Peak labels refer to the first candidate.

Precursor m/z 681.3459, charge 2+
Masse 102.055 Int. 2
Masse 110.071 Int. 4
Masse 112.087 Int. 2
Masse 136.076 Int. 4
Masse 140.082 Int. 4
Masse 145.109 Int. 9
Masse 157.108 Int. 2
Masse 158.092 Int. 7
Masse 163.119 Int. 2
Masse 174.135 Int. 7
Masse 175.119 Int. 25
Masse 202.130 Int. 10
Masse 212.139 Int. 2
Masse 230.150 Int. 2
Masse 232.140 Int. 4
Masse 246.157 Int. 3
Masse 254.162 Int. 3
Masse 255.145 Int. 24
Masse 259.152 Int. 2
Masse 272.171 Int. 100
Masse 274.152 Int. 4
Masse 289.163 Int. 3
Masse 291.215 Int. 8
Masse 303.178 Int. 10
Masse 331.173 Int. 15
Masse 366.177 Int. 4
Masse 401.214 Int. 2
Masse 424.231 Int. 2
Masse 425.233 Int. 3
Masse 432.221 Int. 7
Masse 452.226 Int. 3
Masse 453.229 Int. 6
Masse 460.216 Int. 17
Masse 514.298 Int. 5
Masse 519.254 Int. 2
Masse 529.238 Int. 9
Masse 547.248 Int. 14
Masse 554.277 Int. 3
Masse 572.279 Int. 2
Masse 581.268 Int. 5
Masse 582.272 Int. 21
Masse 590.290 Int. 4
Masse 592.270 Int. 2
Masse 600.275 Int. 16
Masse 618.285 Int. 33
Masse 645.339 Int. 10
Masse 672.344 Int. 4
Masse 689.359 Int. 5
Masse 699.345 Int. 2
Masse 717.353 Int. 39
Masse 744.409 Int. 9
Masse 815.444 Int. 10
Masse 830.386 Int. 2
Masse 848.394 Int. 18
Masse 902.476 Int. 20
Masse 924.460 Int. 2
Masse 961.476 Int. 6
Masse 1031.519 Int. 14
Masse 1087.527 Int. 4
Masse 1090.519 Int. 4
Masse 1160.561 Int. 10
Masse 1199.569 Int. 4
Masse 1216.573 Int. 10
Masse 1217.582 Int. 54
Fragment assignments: 175.119 [y1 +R], 272.171 [y2 +P], 401.214 [y3 +E], 514.298 [y4 +L], 645.339 [y5 +M], 744.409 [y6 +V], 815.444 [y7 +A], 902.476 [y8 +S], 1031.519 [y9 +E], 1160.561 [y10 +E], 202.130 [b1 +(itraq4)-G], 331.173 [b2 +E], 460.216 [b3 +E], 547.248 [b4 +S], 618.285 [b5 +A], 717.353 [b6 +V], 848.394 [b7 +M], 961.476 [b8 +L], 1090.519 [b9 +E], 157.108 [y1-H2O], 158.092 [y1-NH3], 254.162 [y2-H2O], 255.145 [y2-NH3], 529.238 [b4-H2O], 600.275 [b5-H2O], 699.345 [b6-H2O], 830.386 [b7-H2O], 174.135 [a1], 303.178 [a2], 432.221 [a3], 519.254 [a4], 590.290 [a5], 689.359 [a6], 672.344 [p-H2O²⁺], 102.055 [imm. E], 112.087 [imm. R-NH3], 145.109 [tag ion]
Candidates:
1) (itraq4)-GEESAVMLEPR (secure, 99%)
Modifications: an iTRAQ 4-plex tag on the N-terminus | Calculated mass: 1360.6779 Da | Mass error: -0.4 ppm | Bond coverage: 10 of 10 | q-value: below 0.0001 | Source protein: Carboxypeptidase Q (Cpq, Q9WVJ3) | Organism: Mus musculus | Precursor neutral mass: 1360.677 Da | Residues the ladder does not order: none

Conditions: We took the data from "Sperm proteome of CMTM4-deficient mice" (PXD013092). Source species: Mus musculus. Conditions of this sample: material: sperm; itraq mix: Cmtm4 knockout and wild type. Digestion protease: trypsin. The spectra were recorded on Q Exactive.